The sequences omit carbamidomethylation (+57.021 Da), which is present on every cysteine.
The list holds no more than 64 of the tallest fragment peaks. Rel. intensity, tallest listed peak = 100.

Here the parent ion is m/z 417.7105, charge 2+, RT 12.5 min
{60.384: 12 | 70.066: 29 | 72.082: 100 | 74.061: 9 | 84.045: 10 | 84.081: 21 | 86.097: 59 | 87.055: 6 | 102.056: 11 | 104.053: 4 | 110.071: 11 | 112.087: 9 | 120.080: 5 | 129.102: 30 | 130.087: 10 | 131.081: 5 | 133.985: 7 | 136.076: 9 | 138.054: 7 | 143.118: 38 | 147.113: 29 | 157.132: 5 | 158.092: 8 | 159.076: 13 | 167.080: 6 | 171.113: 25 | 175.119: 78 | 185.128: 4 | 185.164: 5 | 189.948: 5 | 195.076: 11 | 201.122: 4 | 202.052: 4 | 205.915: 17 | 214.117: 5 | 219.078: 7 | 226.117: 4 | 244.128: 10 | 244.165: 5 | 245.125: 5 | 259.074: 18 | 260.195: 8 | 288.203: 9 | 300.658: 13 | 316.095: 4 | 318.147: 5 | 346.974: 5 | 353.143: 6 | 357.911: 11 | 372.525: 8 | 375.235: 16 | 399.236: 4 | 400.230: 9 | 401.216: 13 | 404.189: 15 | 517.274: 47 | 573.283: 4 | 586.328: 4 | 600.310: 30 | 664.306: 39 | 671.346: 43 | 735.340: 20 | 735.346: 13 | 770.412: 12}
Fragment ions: 175.119: y_1 | 404.189: y_3 | 517.274: y_4 | 664.306: y_5 | 735.346: y_6 | 171.113: b_2 | 318.147: b_3 | 158.092: y_1-17 | 600.310: y_5-64 | 671.346: y_6-64 | 143.118: a_2 | 219.078: internal-AM[Oxidation] | 72.082: Imm-V | 86.097: Imm-L/I | 87.055: Imm-N | 104.053: Imm-M | 112.087: Imm-R-17
Proposed peptide: VAM[Oxidation]LNDR
ID confidence: 98%
Other possibilities: none close
PTMs: oxidation on M3
Chemical formula: C33H59N11O12S
Theoretical neutral mass: 833.4065 Da
Error: -0.1 ppm
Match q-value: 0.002
Measured neutral mass: 833.406 Da
Residues whose order the peaks leave open: N5-D6

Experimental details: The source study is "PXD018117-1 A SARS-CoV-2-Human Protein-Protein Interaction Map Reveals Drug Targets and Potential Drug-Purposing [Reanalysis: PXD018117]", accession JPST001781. Digestion: trypsin. Spectrometer: Q Exactive Plus.